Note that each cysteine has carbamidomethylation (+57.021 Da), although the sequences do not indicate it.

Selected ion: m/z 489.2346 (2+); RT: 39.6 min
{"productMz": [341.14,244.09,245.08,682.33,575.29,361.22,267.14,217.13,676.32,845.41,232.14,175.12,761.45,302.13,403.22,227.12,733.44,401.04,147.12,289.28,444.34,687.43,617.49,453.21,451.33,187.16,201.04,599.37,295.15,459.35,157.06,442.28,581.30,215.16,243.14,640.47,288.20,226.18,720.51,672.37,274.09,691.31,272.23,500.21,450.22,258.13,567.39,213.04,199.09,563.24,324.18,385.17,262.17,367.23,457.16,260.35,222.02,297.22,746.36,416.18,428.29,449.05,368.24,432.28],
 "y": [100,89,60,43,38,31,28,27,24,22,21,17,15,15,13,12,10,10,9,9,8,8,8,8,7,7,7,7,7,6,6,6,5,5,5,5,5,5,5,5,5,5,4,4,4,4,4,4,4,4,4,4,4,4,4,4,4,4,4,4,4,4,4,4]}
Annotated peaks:
175.12  y1+
215.16  y2-NH3+
232.14  y2+
274.09  a3+
288.20  y5++
302.13  b3+
361.22  y3+
385.17  b4-H2O+
403.22  b4+ or y7++
575.29  y5+
599.37  b6-H2O+
676.32  y6+
746.36  b7+
845.41  y8-NH3+
Sequences that fit: {"N(deam)GETTLEGR": "good, 90%"}
Modifications: deamidation on N1; Calculated monoisotopic mass: 976.4462 Da; Share of listed intensity explained: 26%; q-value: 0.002; Precursor neutral mass: 976.455 Da; Order taken from the database: N1-E3, T5-L6

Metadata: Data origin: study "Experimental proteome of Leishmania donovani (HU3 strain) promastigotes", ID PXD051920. Organism of origin: Leishmania donovani. Deep proteome profiling of Leishmania donovani HU3 promastigotes used for proteogenomic re-annotation of the genome, including new protein-coding genes, N-terminal extensions and post-translational modifications. A single cultured sample was digested by different procedures (S-Trap or in-gel, trypsin or chymotrypsin) and analysed by LC-MS/MS; there are no experimental groups. Conditions of this sample: strain: HU3; material: promastigote cells; time: mid-logarithmic growth phase; medium: RPMI with 10% fetal bovine serum and hemin. The digestion used trypsin. MS used: LTQ Orbitrap Velos. Low-resolution MS/MS; allow 0.5 m/z on fragment masses.